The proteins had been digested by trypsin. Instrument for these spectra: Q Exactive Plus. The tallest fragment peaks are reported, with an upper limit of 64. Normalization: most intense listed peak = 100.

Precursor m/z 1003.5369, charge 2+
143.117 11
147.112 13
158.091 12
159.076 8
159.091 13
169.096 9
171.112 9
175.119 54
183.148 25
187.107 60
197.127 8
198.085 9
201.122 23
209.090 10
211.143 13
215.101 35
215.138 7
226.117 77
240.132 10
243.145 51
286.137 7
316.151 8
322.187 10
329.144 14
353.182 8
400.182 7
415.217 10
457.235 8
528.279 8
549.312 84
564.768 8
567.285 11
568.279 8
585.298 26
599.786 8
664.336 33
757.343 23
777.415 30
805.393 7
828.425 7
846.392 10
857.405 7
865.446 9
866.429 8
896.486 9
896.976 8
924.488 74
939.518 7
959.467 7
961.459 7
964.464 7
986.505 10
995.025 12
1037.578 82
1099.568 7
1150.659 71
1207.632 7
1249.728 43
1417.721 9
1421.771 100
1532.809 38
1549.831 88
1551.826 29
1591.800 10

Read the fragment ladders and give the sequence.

The 2+ precursor at m/z 1003.5369 corresponds to a neutral mass of 2005.059 Da.

y ladder from the C-terminus, baseline water + proton = 19.018:
y1 175.119: +156.101 = R
y2 322.187: +147.068 = F
y4 549.312: +227.125 = maybe A + R, or L/I + N, or Q + V; order not shown
y5 664.336: +115.024 = D
y6 777.415: +113.079 = L/I
y7 924.488: +147.073 = F
y8 1037.578: +113.090 = L/I
y9 1150.659: +113.081 = L/I
y10 1249.728: +99.069 = V
y11 1421.771: +172.043 = D(+57.02)
y12 1549.831: +128.060 = Q
Difference between MH+ and the last y ion: 456.24 = a gap that this step does not resolve

b ladder from the N-terminus, baseline proton = 1.007:
b2 215.101: +214.094 = maybe D + V; order not shown
b3 329.144: +114.043 = N
b4 457.235: +128.091 = K
b5 585.298: +128.063 = Q
b6 757.343: +172.045 = D(+57.02)

Together the steps give {214.094}NKQD(+57.02)VLLFLD{227.125}FR, with each open stretch written as its mass. Each L may be isoleucine.

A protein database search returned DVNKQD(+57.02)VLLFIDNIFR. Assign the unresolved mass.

DV accounts for the 214.094 gap (calc. 214.095).
NI accounts for the 227.125 gap (calc. 227.127).
Calculated mass 2005.063 Da; observed 2005.059 Da.

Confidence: 0.90
Explained peaks:
y11+ 1421.771
y12+ 1549.831
y4+ 549.312
y8+ 1037.578
y7+ 924.488
y9+ 1150.659
a2+ 187.107
y1+ 175.119
NK internal 243.145
y10+ 1249.728
y12-NH3+ 1532.809
b2+ 215.101
y5+ 664.336
y6+ 777.415
b5+ 585.298
b6+ 757.343
b3+ 329.144
prec-NH3++ 995.025
y1-NH3+ 158.091
b5-H2O+ 567.285
y2+ 322.187
y14++ 896.486
b5-NH3+ 568.279
b4+ 457.235
KQD(+57.02)V internal 528.279
QD(+57.02)V internal 400.182